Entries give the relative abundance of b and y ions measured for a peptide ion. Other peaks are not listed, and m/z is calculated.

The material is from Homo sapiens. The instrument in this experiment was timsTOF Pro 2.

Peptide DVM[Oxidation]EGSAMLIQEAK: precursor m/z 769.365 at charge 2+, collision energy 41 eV
215.103 73 b2
347.193 70 y3
475.251 100 y4
588.335 65 y5
701.419 55 y6
706.271 75 b7
832.460 76 y7
837.312 58 b8
903.497 36 y8
990.529 60 y9
1047.550 78 y10
1063.480 22 b10
1176.593 32 y11
1422.697 22 y13

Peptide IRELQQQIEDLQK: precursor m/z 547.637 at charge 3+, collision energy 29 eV
270.192 24 b2
275.171 22 y2
320.692 52 b5 2+
384.722 19 b6 2+
388.255 35 y3
399.235 39 b3
448.751 32 b7 2+
501.267 28 y8 2+
503.282 53 y4
512.319 21 b4
627.328 41 b10 2+
632.325 100 y5
640.378 59 b5
745.409 96 y6
768.436 33 b6
873.468 17 y7
896.495 46 b7
1001.526 23 y8
1009.579 27 b8

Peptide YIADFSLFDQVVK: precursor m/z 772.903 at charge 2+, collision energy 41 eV
246.181 41 y2
277.155 81 b2
348.192 58 b3
463.219 48 b4
473.308 39 y4
588.335 100 y5
610.287 15 b5
697.319 15 b6
735.404 69 y6
810.403 13 b7
848.488 48 y7
935.520 96 y8
957.472 28 b8
1082.588 37 y9
1197.615 29 y10
1268.652 55 y11
1299.626 28 b11
1381.736 27 y12

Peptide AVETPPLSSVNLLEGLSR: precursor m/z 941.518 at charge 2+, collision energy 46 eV
401.203 100 b4
432.257 67 y4
561.299 66 y5
595.309 78 b6
674.383 86 y6
708.393 50 b7
787.467 52 y7
795.425 53 b8
901.510 56 y8
1000.579 55 y9
1087.611 69 y10
1174.643 22 y11
1208.652 61 b12
1287.727 56 y12
1384.779 11 y13
1481.832 65 y14

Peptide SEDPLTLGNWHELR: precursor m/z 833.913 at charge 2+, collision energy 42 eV
332.109 48 b3
554.305 66 y4
643.293 47 b6
756.377 67 b7
854.427 24 y6
911.448 100 y7
1024.532 36 y8
1125.580 46 y9
1335.717 86 y11
1379.623 34 b12